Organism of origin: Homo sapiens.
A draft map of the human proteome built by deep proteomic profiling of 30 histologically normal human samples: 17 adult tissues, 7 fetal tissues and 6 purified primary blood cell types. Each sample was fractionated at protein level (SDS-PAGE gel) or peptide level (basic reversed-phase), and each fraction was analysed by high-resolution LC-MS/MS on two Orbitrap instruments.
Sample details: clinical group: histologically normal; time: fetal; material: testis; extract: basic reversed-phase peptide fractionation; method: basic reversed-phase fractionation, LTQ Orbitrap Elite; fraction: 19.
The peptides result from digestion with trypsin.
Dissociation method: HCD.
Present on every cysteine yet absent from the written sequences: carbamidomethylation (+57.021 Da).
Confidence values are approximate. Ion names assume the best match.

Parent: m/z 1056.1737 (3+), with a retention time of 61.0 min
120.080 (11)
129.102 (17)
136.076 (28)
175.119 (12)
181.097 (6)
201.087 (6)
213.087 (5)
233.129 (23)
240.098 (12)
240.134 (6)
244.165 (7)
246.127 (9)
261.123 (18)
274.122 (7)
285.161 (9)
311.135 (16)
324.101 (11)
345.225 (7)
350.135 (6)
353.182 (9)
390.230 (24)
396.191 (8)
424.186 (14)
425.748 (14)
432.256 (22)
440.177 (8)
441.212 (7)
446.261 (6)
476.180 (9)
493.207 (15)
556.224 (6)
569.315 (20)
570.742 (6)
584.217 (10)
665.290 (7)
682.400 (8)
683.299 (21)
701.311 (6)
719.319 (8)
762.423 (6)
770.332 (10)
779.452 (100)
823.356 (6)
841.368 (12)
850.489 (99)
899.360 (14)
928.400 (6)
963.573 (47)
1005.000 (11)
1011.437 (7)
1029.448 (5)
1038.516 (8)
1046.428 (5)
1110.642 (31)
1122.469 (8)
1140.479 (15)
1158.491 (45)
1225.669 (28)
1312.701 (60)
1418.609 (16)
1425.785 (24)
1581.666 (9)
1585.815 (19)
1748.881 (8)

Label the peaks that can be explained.
mz,ion
175.119,y1
345.225,y3
432.256,y4
569.315,y5
285.161,y5++
682.400,y6
779.452,y7
390.230,y7++
850.489,y8
425.748,y8++
963.573,y9
1110.642,y10
1225.669,y11
1312.701,y12
1425.785,y13
1585.815,y14
1748.881,y15
1005.000,y17++
240.098,b2
311.135,b3
440.177,b4
683.299,b6
770.332,b7
841.368,b8
928.400,b9
1029.448,b10
1158.491,b11
1418.609,b13
1581.666,b14
762.423,y7-NH3
665.290,b6-H2O
823.356,b8-H2O
1011.437,b10-H2O
1140.479,b11-H2O
570.742,b11-H2O++
201.087,internal-AE
233.129,internal-PY-CO
246.127,internal-CL-CO
261.123,internal-PY
274.122,internal-CL
324.101,internal-YC
350.135,internal-SDF
424.186,internal-PYY
476.180,internal-CLSD
584.217,internal-PYYC
120.080,imm F
136.076,imm Y

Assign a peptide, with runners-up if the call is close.
1. [-17.0265]-QQAEKDSASTEPYYCLSDFIAPLHSGIR (confidence 90%)

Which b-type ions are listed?
b2, b3, b4, b6, b7, b8, b9, b10, b11, b13 and b14.

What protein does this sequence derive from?
Methionine synthase (MTR, Q99707), residues 1067 to 1094.